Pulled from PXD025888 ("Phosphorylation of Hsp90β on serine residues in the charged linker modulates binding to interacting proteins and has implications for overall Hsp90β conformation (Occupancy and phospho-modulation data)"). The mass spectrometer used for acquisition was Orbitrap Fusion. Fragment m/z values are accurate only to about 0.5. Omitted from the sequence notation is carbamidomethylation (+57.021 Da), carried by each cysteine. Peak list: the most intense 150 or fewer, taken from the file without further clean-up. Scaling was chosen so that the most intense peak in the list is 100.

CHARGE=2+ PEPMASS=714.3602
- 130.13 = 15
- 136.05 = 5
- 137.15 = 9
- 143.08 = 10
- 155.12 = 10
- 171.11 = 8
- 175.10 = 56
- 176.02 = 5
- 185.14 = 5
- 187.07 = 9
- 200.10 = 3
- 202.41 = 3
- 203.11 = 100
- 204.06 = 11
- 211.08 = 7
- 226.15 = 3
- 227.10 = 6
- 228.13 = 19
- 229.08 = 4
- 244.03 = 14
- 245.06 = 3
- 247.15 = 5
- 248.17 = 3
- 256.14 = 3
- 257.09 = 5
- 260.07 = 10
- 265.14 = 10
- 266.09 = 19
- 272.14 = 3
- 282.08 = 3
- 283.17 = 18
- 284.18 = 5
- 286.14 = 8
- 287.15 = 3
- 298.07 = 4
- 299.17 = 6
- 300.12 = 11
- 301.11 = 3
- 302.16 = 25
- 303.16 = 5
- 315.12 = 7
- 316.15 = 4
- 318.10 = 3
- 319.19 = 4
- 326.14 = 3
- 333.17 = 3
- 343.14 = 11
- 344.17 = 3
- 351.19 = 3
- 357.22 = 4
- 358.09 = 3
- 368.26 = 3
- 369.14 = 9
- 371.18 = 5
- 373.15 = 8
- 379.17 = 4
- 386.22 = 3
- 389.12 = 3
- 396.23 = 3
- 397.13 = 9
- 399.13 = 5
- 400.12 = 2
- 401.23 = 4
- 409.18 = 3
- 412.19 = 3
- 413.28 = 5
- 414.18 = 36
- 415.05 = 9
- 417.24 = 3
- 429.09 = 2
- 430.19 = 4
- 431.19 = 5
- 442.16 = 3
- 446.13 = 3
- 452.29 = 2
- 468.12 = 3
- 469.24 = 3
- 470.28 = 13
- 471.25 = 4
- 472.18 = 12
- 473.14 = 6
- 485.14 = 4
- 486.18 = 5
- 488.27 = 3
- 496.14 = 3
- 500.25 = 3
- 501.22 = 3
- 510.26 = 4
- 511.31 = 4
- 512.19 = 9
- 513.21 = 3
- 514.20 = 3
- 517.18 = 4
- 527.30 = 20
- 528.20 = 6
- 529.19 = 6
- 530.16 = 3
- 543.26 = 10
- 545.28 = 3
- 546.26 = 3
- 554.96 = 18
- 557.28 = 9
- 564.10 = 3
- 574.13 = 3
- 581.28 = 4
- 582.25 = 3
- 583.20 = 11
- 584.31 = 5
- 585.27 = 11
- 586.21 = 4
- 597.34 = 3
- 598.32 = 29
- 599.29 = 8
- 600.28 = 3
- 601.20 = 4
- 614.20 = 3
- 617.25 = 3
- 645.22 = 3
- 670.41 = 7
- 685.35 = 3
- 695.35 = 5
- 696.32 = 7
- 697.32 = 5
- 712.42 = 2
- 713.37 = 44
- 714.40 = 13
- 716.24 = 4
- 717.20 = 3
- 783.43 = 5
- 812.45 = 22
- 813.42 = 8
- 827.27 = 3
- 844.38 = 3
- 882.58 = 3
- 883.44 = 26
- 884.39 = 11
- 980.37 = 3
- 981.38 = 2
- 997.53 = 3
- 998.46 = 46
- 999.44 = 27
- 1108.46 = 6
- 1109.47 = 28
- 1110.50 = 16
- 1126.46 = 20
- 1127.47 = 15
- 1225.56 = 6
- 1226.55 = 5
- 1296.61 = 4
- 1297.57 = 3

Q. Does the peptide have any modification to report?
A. Yes. On the peptide: a heavy SILAC label on K13.

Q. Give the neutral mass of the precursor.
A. In daltons, 1426.706, from (m/z − 1.00728) × 2.

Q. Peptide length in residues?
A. 13 residues long.

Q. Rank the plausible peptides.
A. MAVQDAVDALMQK[+8.0142]
Estimated probability: 0.99

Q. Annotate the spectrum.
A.
155.12	y1+
283.17	y2+
414.18	y3+
527.30	y4+
598.32	y5+
812.45	y7+
883.44	y8+
998.46	y9+
1126.46	y10+
1225.56	y11+
1296.61	y12+
203.11	b2+
302.16	b3+
430.19	b4+
545.28	b5+
137.15	y1-H2O+
265.14	y2-H2O+
266.09	y2-NH3+
396.23	y3-H2O+
397.13	y3-NH3+
510.26	y4-NH3+
581.28	y5-NH3+
695.35	y6-H2O+
696.32	y6-NH3+
554.96	y10-H2O++
185.14	b2-H2O+
412.19	b4-H2O+
997.53	b10-NH3+
175.10	a2+
517.18	a5+
415.05	y3+ M+1
599.29	y5+ M+1
813.42	y7+ M+1
999.44	y9+ M+1
1226.55	y11+ M+1
1297.57	y12+ M+1